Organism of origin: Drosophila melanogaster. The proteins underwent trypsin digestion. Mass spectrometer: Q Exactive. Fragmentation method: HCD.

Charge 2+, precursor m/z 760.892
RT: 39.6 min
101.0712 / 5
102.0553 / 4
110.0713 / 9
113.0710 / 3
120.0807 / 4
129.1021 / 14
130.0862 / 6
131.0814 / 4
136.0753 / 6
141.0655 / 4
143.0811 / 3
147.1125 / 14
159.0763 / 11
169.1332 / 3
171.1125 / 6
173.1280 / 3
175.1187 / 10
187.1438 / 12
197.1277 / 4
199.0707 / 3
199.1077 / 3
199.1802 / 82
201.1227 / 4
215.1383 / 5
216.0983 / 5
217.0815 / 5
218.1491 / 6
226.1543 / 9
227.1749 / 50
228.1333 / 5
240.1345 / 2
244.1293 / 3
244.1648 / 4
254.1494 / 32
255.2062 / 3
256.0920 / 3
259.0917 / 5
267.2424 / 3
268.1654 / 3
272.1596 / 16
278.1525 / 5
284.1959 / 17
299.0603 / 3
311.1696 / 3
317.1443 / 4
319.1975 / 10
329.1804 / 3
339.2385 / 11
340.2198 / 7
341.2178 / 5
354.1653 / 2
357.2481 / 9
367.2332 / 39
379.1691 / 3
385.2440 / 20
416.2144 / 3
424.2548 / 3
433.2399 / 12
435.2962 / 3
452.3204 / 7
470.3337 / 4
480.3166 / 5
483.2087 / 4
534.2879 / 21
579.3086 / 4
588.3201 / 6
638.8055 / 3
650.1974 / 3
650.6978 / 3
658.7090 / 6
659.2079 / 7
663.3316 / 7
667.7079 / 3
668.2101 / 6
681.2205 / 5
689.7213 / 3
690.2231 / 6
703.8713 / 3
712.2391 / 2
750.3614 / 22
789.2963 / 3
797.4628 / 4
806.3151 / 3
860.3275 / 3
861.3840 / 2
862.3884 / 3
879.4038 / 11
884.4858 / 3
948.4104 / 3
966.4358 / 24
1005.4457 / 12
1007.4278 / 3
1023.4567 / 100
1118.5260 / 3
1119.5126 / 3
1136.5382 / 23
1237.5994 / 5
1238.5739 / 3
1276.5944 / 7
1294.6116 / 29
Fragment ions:
m/z 102.0553: immonium E
m/z 129.1021: y1-H2O
m/z 130.0862: y1-NH3
m/z 131.0814: GT-CO internal
m/z 141.0655: GT-H2O internal
m/z 147.1125: y1
m/z 159.0763: GT internal
m/z 171.1125: LG internal
m/z 187.1438: TI-CO internal
m/z 197.1277: TI-H2O internal
m/z 199.0707: SE-H2O internal
m/z 199.1802: a2
m/z 201.1227: y2-NH3
m/z 215.1383: TI internal
m/z 216.0983: TN internal
m/z 217.0815: SE internal
m/z 218.1491: y2
m/z 227.1749: b2
m/z 254.1494: LGT-H2O internal
m/z 272.1596: LGT internal
m/z 284.1959: b3
m/z 317.1443: TNT internal
m/z 319.1975: y3
m/z 329.1804: GTIG internal
m/z 357.2481: a4
m/z 367.2332: b4-H2O
m/z 385.2440: b4
m/z 416.2144: y4-NH3
m/z 433.2399: y4
m/z 480.3166: b5-H2O
m/z 534.2879: y5
m/z 638.8055: y13-H2O++
m/z 663.3316: y6
m/z 750.3614: y7
m/z 879.4038: y8
m/z 966.4358: y9
m/z 1005.4457: y10-H2O
m/z 1023.4567: y10
m/z 1118.5260: y11-H2O
m/z 1119.5126: y11-NH3
m/z 1136.5382: y11
m/z 1237.5994: y12
m/z 1276.5944: y13-H2O
m/z 1294.6116: y13
Proposed sequence: LLGTIGSESETNTAK
Chance of being right: 99%
PTMs: none | Theoretical neutral mass: 1519.7730 Da | Share of listed intensity explained: 74% | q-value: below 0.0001 | Source protein: Protein slender lobes (sle, Q8INM3)